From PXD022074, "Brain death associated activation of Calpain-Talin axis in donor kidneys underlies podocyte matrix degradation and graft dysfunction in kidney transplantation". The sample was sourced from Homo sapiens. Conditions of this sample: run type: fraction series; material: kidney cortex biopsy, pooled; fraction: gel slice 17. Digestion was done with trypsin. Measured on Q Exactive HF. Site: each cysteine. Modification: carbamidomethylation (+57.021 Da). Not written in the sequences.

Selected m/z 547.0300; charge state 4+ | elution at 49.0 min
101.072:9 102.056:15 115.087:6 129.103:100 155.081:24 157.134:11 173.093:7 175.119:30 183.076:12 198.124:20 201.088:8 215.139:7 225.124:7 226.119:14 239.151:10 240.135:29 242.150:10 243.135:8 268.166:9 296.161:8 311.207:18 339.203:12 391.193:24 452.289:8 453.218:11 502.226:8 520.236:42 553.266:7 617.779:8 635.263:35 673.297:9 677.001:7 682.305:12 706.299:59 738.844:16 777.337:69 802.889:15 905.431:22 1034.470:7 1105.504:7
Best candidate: LATALQ[Ammonia-loss]KLEEAEKAADESER [75%]
Observed mass: 2184.091 Da
Matched peaks: imm. E = 102.056; AT-H2O internal = 155.081; a2+ = 157.134; AT internal = 173.093; y1+ = 175.119; EA-H2O internal = 183.076; EA internal = 201.088; LE-CO internal = 215.139; LQ[Ammonia-loss] internal = 225.124; Q[Ammonia-loss]K internal = 240.135; LE internal = 243.135; b3-H2O+ = 268.166; ALQ[Ammonia-loss] internal = 296.161; b4-H2O+ = 339.203; y3+ = 391.193; b5-H2O+ = 452.289; y8++ = 453.218; y4-H2O+ = 502.226; y4+ = 520.236; y10++ = 553.266; y11++ = 617.779; y5+ = 635.263; y12-H2O++ = 673.297; y12++ = 682.305; y6+ = 706.299; y13++ = 738.844; y7+ = 777.337; y14++ = 802.889; y8+ = 905.431; y9+ = 1034.470; y10+ = 1105.504